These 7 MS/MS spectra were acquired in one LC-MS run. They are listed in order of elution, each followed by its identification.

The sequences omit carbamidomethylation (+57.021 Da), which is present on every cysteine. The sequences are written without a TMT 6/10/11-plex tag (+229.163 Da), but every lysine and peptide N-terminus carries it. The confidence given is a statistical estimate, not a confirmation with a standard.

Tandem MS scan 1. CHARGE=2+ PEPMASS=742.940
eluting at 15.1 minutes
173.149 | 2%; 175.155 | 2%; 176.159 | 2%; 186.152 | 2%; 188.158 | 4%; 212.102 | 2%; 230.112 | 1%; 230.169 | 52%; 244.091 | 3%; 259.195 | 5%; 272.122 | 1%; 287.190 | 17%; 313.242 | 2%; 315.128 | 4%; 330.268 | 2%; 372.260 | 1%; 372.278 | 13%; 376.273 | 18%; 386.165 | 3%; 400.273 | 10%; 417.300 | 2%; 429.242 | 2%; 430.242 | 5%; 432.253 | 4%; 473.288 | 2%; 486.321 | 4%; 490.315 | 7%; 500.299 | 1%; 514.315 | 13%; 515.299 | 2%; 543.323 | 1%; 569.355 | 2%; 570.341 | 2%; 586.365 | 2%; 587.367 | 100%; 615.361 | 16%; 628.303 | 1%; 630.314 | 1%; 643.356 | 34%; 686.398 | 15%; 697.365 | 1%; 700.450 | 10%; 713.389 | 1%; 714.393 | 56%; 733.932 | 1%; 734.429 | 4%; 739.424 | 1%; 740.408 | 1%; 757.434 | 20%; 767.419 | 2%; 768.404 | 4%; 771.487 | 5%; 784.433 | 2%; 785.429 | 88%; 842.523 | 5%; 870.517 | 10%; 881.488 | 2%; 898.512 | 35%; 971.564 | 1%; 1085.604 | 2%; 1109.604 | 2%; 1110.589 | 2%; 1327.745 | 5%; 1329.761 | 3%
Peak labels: 212.10 [int. PN] | 230.17 [tag ion] | 244.09 [int. NE] | 259.20 [a(1)] | 272.12 [int. EAA] | 287.19 [b(1)] | 315.13 [int. NEA] | 372.28 [a(2)] | 376.27 [y(1)] | 386.17 [int. NEAA] | 400.27 [b(2)] | 473.29 [y(2)-NH3] | 486.32 [a(3)] | 490.32 [y(2)] | 514.32 [b(3)] | 569.36 [y(3)-H2O] | 570.34 [y(3)-NH3] | 587.37 [y(3)] | 615.36 [a(4)] | 643.36 [b(4)] | 686.40 [a(5)] | 697.37 [b(5)-NH3] | 700.45 [y(4)] | 714.39 [b(5)] | 733.93 [parent-H2O++] | 734.43 [parent-NH3++] | 757.43 [a(6)] | 767.42 [b(6)-H2O] | 768.40 [b(6)-NH3] | 771.49 [y(5)] | 785.43 [b(6)] | 842.52 [y(6)] | 870.52 [a(7)] | 881.49 [b(7)-NH3] | 898.51 [b(7)] | 971.56 [y(7)] | 1085.60 [y(8)] | 1109.60 [b(9)]
First choice: GLNEAAIPNK
Confidence: near certain, 99%
Alternatives: nothing close

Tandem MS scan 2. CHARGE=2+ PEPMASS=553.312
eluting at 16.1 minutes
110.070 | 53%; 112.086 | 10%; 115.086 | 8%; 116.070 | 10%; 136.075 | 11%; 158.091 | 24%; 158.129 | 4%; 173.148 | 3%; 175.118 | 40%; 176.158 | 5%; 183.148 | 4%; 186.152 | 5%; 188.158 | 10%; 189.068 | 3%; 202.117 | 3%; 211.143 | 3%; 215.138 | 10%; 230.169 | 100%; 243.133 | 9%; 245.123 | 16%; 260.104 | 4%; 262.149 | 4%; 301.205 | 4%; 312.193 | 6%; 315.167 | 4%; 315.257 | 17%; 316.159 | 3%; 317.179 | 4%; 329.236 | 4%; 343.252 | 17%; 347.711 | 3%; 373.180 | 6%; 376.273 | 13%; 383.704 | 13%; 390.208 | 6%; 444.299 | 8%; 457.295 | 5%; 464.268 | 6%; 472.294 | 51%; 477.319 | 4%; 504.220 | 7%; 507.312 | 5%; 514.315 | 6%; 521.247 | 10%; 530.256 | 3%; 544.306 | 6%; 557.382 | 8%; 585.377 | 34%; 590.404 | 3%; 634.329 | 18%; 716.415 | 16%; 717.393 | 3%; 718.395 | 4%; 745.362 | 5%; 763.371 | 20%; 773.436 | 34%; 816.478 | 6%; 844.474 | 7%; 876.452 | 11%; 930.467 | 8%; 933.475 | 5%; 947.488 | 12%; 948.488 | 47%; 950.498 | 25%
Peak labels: 112.09 [imm(R-NH3)] | 158.09 [y(1)-NH3] | 175.12 [y(1)] | 189.07 [int. MG] | 215.14 [int. EI-CO] | 230.17 [tag ion] | 243.13 [int. EI] | 245.12 [y(2)-NH3] | 260.10 [int. MGA] | 262.15 [y(2)] | 315.26 [a(1)] | 316.16 [y(3)-NH3] | 343.25 [b(1)] | 373.18 [y(4)-NH3] | 390.21 [y(4)] | 444.30 [a(2)] | 472.29 [b(2)] | 504.22 [y(5)-NH3] | 521.25 [y(5)] | 544.31 [parent-H2O++] | 557.38 [a(3)] | 585.38 [b(3)] | 634.33 [y(6)] | 716.42 [b(4)] | 745.36 [y(7)-H2O] | 763.37 [y(7)] | 773.44 [b(5)] | 816.48 [a(6)] | 844.47 [b(6)]
First choice: IEIMGASR
Confidence: near certain, 99%
Alternatives: nothing close

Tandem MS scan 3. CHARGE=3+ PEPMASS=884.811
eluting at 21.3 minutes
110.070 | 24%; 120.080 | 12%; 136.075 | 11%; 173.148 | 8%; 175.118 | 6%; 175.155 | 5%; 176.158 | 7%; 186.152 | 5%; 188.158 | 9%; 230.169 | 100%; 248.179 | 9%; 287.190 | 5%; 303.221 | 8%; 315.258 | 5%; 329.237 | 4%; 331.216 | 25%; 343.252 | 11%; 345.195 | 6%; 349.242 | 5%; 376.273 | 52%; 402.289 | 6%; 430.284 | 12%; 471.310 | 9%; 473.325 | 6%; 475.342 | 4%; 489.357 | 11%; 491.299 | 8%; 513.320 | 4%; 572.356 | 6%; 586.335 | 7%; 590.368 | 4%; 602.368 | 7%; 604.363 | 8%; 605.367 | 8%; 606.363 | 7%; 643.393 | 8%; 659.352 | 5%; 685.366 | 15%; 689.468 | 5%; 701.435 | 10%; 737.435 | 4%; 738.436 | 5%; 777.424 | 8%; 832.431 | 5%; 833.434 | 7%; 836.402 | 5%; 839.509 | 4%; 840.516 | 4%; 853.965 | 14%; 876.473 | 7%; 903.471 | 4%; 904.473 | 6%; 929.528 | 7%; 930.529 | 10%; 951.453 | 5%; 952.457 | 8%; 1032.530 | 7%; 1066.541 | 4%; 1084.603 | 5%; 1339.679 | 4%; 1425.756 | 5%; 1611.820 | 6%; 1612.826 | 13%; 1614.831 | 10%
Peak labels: 110.07 [imm(H)] | 136.08 [imm(Y)] | 230.17 [tag ion] | 376.27 [y(1)] | 475.34 [y(2)] | 606.36 [y(9)++] | 689.47 [y(4)] | 836.40 [b(6)]
First choice: SGGNYQISYLENSAHLTIVK
Confidence: very likely, 90%
Alternatives: nothing close

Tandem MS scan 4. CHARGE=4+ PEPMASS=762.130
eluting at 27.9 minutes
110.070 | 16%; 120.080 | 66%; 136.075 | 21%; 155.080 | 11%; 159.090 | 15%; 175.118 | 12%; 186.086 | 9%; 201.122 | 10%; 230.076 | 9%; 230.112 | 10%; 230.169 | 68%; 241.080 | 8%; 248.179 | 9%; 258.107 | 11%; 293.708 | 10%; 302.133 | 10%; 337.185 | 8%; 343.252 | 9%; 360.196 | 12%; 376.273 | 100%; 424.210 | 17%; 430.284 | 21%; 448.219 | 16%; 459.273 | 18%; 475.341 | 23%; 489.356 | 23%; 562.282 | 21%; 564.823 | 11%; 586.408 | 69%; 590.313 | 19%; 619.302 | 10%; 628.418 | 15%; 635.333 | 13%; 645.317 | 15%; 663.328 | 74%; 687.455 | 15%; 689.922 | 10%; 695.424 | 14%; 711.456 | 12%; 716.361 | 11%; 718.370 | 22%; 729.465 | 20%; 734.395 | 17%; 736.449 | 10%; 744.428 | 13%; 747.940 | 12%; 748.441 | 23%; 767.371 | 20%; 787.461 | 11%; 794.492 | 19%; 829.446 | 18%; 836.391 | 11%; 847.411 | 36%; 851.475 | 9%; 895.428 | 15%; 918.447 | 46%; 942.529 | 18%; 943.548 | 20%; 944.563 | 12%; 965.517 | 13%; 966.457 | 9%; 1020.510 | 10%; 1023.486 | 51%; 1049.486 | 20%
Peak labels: 120.08 [imm(F)] | 230.17 [tag ion] | 293.71 [y(3)++] | 302.13 [int. VSD] | 376.27 [y(1)] | 459.27 [b(2)] | 489.36 [y(2)] | 586.41 [y(3)] | 590.31 [b(3)] | 687.46 [y(4)] | 718.37 [b(4)] | 847.41 [b(5)] | 918.45 [b(6)] | 1049.49 [b(7)]
First choice: TQMQEAMTQEVSDVFSDTTTPIK
Confidence: very likely, 90%
Alternatives: nothing close

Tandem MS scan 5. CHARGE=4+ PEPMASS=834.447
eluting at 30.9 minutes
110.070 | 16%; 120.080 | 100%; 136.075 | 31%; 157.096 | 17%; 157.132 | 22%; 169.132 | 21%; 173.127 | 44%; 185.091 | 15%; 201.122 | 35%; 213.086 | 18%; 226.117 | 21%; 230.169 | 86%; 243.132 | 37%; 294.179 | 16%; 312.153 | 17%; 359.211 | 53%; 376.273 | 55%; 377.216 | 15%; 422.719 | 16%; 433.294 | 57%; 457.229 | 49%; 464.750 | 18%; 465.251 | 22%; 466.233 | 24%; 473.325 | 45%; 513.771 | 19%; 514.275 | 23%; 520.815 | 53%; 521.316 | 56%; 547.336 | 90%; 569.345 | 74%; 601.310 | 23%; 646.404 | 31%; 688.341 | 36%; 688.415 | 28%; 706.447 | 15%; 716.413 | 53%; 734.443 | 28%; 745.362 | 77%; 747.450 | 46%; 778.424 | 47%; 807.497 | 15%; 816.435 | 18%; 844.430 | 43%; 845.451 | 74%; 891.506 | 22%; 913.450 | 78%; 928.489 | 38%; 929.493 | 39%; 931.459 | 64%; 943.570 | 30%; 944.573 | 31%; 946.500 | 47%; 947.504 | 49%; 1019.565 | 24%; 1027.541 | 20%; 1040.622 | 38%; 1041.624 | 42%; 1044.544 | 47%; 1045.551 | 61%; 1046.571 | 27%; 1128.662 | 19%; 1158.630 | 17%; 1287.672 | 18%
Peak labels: 120.08 [imm(F)] | 230.17 [tag ion] | 294.18 [int. PPV] | 359.21 [b(1)] | 376.27 [y(1)] | 433.29 [y(2)] | 520.82 [y(8)++] | 521.32 [y(8)++ isotope] | 547.34 [y(3)] | 569.35 [b(3)] | 646.40 [y(4)] | 688.42 [a(4)] | 716.41 [b(4)] | 747.45 [y(5)] | 845.45 [b(5)] | 928.49 [b(6)-H2O] | 929.49 [b(6)-H2O isotope] | 943.57 [y(7)] | 944.57 [y(7) isotope] | 946.50 [b(6)] | 947.50 [b(6) isotope] | 1040.62 [y(8)] | 1041.62 [y(8) isotope]
First choice: EPLFETVTSLDSFGNLEVSPPVTVNGK
Confidence: very likely, 90%
Alternatives: nothing close

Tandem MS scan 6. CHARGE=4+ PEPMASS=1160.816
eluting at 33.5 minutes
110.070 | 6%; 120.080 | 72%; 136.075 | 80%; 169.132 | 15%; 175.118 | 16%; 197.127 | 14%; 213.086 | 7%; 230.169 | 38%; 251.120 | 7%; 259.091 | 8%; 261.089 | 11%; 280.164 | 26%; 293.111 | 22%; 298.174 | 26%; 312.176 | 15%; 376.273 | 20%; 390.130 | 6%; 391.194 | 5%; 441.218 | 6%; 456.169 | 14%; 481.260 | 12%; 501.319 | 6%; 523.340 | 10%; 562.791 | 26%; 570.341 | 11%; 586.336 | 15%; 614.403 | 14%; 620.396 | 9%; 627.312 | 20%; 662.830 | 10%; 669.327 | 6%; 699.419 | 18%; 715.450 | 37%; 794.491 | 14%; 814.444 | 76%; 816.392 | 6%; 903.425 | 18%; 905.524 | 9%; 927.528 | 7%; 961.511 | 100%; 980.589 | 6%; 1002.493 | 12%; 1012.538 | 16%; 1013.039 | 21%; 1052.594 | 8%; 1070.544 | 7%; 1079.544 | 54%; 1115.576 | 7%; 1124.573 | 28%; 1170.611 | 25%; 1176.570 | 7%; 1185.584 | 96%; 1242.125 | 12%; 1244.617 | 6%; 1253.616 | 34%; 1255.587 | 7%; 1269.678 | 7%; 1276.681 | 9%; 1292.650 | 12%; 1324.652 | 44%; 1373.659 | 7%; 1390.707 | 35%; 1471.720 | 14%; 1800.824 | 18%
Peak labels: 110.07 [imm(H)] | 120.08 [imm(F)] | 136.08 [imm(Y)] | 169.13 [int. PV-CO] | 175.12 [y(1)] | 197.13 [int. PV] | 213.09 [int. PD] | 230.17 [tag ion] | 259.09 [int. EE] | 261.09 [int. ME] | 280.16 [int. PVT-H2O] | 293.11 [int. YE] | 298.17 [int. PVT] | 312.18 [y(2)] | 390.13 [int. MEE] | 441.22 [y(3)] | 570.34 [int. PDK] | 586.34 [b(3)] | 669.33 [y(5)] | 699.42 [b(4)] | 814.44 [b(5)] | 816.39 [y(6)] | 903.43 [y(7)] | 961.51 [b(6)] | 1002.49 [y(8)] | 1070.54 [y(16)-H2O++] | 1079.54 [y(16)++] | 1115.58 [y(9)] | 1124.57 [b(7)] | 1176.57 [y(18)-H2O++] | 1185.58 [y(18)++] | 1242.13 [y(19)++] | 1244.62 [y(10)] | 1253.62 [b(8)] | 1292.65 [y(20)++] | 1324.65 [b(9)] | 1373.66 [y(11)] | 1390.71 [y(22)++] | 1471.72 [b(10)] | 1800.82 [y(15)]
First choice: LNEIDFYEAFMEEPVTIPDKPNSEEEIVSFVEEHR
Confidence: near certain, 99%
Alternatives: nothing close

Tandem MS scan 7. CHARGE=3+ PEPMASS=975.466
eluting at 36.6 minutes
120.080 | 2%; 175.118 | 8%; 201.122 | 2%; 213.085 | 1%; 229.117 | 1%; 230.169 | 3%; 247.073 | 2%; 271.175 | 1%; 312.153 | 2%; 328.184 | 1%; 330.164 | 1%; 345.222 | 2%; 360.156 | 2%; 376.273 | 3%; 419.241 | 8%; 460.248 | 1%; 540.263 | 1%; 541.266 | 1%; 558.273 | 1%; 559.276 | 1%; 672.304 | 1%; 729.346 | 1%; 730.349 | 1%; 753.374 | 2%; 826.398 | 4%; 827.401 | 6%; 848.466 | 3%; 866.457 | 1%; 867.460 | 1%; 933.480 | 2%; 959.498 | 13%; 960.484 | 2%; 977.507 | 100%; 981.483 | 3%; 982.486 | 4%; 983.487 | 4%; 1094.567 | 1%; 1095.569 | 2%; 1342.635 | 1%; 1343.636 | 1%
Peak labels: 120.08 [imm(F)] | 175.12 [y(1)] | 230.17 [tag ion] | 345.22 [y(3)] | 460.25 [y(4)] | 729.35 [y(7)] | 753.37 [b(5)] | 826.40 [y(8)] | 866.46 [b(6)] | 981.48 [b(7)] | 1094.57 [b(8)]
First choice: MFTSGIDLMDMASDILQPPGDDVAR
Confidence: very likely, 90%
Alternatives: nothing close

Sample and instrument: Digestion of the proteins employed trypsin. These are HCD spectra.